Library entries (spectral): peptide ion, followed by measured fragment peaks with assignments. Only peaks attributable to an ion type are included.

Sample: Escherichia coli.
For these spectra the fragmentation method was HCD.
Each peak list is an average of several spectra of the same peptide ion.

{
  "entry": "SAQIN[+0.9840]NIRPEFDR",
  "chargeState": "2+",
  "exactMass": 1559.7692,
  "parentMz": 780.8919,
  "data": [[101.071,48,"Q immonium"],[112.087,11,"R-NH3 immonium"],[120.081,12,"F immonium"],[131.082,22,"a2"],[158.093,9,"y1-NH3"],[159.077,25,"b2"],[175.119,96,"y1"],[200.103,10,"int. AQ"],[230.077,9,"int. N[+0.9840]N"],[287.135,32,"b3"],[437.215,15,"y3"],[523.773,100,"y8++"],[572.775,8,"y9-NH3++"],[581.286,38,"y9++"],[646.287,7,"y5-NH3"],[663.310,45,"y5"],[802.385,11,"y6-NH3"],[915.471,8,"y7-NH3"],[1029.513,13,"y8-NH3"],[1144.540,24,"y9-NH3"],[1257.627,9,"y10-NH3"],[1386.667,13,"b12"]]
}
How sure: almost certain, 99%

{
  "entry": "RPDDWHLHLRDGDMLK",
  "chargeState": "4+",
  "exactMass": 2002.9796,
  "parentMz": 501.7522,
  "data": [[147.113,41,"y1"],[159.091,22,"W immonium"],[260.196,12,"y2"],[304.096,10,"int. GDM"],[324.145,11,"int. WH"],[369.187,16,"b3"],[391.237,12,"y3"],[404.177,21,"b6++"],[445.571,9,"y11+++"],[467.189,8,"b4-NH3"],[481.240,37,"b11+++"],[484.214,100,"b4"],[507.597,11,"y12+++"],[522.279,12,"int. HLRD"],[538.590,76,"b13+++"],[542.781,17,"y9++"],[563.285,41,"y5"],[582.269,8,"b14+++"],[599.323,26,"y10++"],[667.852,11,"y11++"],[670.292,15,"b5"],[872.900,14,"b14++"]]
}
How sure: almost certain, 99%